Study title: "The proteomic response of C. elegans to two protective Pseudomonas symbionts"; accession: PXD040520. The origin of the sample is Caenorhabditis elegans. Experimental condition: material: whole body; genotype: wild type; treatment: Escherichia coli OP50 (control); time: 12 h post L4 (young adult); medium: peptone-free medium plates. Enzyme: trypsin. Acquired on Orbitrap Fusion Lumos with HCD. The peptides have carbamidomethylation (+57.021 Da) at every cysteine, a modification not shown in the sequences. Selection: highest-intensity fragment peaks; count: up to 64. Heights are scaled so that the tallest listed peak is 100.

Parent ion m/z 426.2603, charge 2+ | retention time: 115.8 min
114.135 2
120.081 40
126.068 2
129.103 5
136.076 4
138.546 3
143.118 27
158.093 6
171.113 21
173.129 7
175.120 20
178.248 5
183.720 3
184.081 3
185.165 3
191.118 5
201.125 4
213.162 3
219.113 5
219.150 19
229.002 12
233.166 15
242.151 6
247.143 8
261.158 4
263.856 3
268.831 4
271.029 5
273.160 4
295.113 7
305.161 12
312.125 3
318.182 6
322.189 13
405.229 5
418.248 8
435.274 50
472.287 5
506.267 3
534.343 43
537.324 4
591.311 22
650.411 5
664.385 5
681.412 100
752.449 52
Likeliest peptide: VAFVLFR (confidence 99%)
Calculated monoisotopic mass: 850.5065 Da; Precursor mass error: -0.5 ppm; Intensity explained: 79%
Annotated peaks:
114.135 2 unassigned
120.081 40 imm F
126.068 2 unassigned
129.103 5 unassigned
136.076 4 unassigned
138.546 3 unassigned
143.118 27 a2
158.093 6 y1-17
171.113 21 b2
173.129 7 unassigned
175.120 20 y1
178.248 5 unassigned
183.720 3 unassigned
184.081 3 unassigned
185.165 3 internal VL-28
191.118 5 internal AF-28
201.125 4 unassigned
213.162 3 internal VL
219.113 5 internal AF
219.150 19 internal FV-28
229.002 12 unassigned
233.166 15 internal LF-28
242.151 6 unassigned
247.143 8 internal FV
261.158 4 internal LF
263.856 3 unassigned
268.831 4 unassigned
271.029 5 unassigned
273.160 4 unassigned
295.113 7 unassigned
305.161 12 y2-17
312.125 3 unassigned
318.182 6 b3
322.189 13 y2
405.229 5 unassigned
418.248 8 y3-17
435.274 50 y3
472.287 5 unassigned
506.267 3 unassigned
534.343 43 y4
537.324 4 unassigned
591.311 22 unassigned
650.411 5 unassigned
664.385 5 y5-17
681.412 100 y5
752.449 52 y6